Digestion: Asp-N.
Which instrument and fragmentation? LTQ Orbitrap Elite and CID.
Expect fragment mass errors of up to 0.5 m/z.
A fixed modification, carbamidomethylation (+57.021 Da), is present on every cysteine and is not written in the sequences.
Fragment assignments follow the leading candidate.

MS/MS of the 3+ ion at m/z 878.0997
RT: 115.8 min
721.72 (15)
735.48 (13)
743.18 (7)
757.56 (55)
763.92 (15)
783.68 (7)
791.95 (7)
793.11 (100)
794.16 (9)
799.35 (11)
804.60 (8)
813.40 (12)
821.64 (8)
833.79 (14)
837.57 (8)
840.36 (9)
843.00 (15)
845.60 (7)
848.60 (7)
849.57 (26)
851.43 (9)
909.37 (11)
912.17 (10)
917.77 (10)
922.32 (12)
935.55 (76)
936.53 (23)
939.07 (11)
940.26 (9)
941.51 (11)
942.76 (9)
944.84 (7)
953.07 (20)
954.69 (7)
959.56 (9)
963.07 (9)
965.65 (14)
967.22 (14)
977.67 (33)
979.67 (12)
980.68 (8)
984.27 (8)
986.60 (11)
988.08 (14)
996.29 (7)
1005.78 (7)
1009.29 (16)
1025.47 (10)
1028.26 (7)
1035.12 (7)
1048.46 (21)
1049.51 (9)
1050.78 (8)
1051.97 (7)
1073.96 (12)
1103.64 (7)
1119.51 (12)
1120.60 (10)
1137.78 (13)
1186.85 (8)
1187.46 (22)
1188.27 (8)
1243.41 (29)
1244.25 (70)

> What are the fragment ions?
ion	m/z
b_12^2	721.72
y_13^2 or b_13^2	757.56
y_14^2 or b_14^2	793.11
b_15^2	849.57
y_8 or b_17^2	935.55
b_8	977.67
y_9 or b_9	1048.46
y_10 or b_10	1119.51
b_20^2	1137.78

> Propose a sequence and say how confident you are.
DPIFFSNRAACYAAIGDFEQVIK
Match confidence: 99%
Also possible: none in contention

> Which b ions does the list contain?
b8, b12, b15 and b20.

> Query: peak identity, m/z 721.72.
At m/z 721.72: b_12^2, corresponding to the first 12 residues (DPIFFSNRAACY), charge 2+.

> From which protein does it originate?
Probable mitochondrial import receptor subunit tom70 (tom70, O14217), residues 183 to 205.